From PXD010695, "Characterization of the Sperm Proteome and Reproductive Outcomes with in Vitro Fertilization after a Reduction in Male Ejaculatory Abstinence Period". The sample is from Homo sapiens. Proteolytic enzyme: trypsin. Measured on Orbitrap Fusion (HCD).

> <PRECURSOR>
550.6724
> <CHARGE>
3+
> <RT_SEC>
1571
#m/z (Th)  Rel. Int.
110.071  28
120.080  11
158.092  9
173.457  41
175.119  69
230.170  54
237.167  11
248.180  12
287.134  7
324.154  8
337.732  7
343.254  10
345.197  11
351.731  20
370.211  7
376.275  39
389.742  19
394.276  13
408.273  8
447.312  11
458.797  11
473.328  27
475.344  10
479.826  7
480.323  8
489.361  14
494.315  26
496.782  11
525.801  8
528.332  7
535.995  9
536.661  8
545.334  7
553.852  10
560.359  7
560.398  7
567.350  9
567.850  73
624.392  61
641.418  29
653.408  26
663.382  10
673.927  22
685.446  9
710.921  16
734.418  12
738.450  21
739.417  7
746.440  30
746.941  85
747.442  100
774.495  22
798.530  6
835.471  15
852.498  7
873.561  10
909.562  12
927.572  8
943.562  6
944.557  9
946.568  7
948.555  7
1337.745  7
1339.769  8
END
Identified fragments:
120.080 immonium F
158.092 y1-NH3
175.119 y1
230.170 whole tag
287.134 y2-NH3
345.197 b1
351.731 b2(2+)
408.273 b3(2+)
458.797 b4(2+)
494.315 b5(2+)
567.850 b6(2+)
624.392 b7(2+)
653.408 y9(2+)
663.382 y5
673.927 b8(2+)
734.418 y6
738.450 b9(2+)
835.471 y7
948.555 y8
Candidates:
1. [TMT6plex]-DK[TMT6plex]ITAFIVER (99%)
Mods: a TMT 6/10/11-plex tag on the N-terminus and a TMT 6/10/11-plex tag on K2
Monoisotopic mass: 1648.9918 Da
Cleavages seen: 9 of 9
From protein: Complex I assembly factor ACAD9, mitochondrial (ACAD9, Q9H845)